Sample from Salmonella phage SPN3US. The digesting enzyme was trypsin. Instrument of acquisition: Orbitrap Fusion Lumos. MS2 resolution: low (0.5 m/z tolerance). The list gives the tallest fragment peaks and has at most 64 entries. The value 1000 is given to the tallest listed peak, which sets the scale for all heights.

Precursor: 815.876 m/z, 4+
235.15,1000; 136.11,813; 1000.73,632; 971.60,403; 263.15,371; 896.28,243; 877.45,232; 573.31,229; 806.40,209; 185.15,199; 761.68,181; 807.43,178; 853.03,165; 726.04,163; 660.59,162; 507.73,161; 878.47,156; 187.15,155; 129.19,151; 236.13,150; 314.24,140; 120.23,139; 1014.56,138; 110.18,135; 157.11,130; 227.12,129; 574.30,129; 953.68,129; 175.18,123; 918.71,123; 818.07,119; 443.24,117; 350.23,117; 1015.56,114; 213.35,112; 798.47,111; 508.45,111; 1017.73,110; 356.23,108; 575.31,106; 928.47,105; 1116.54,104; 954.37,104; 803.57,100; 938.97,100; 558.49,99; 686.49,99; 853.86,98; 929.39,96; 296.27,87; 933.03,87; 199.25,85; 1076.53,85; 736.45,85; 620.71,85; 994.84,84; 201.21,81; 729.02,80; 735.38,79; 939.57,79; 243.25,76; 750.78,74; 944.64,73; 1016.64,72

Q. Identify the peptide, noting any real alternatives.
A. YVSPEEFDEMKAEALAMGFTHAAC(cam)GPFVR, 99%

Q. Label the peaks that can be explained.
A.
- 175.18: y1
- 735.38: y6
- 806.40: y7
- 877.45: y8
- 1014.56: y9
- 660.59: y12^2
- 726.04: y13^2
- 761.68: y14^2
- 818.07: y15^2
- 953.68: y18^2
- 1017.73: y19^2
- 938.97: y25^3
- 263.15: b2
- 350.23: b3
- 971.60: b17^2
- 157.11: y1-H2O
- 944.64: y18-H2O^2
- 235.15: a2
- 939.57: a8
- 110.18: H immonium
- 120.23: F immonium
- 136.11: Y immonium
- 878.47: y8 13C
- 1015.56: y9 13C

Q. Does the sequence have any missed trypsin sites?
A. 1 left uncut: after K11.

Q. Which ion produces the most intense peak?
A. Ion: a2. m/z: 235.15. Corresponds to the first 2 residues (YV), charge 1+, minus CO.

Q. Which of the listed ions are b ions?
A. b2, b3 and b17.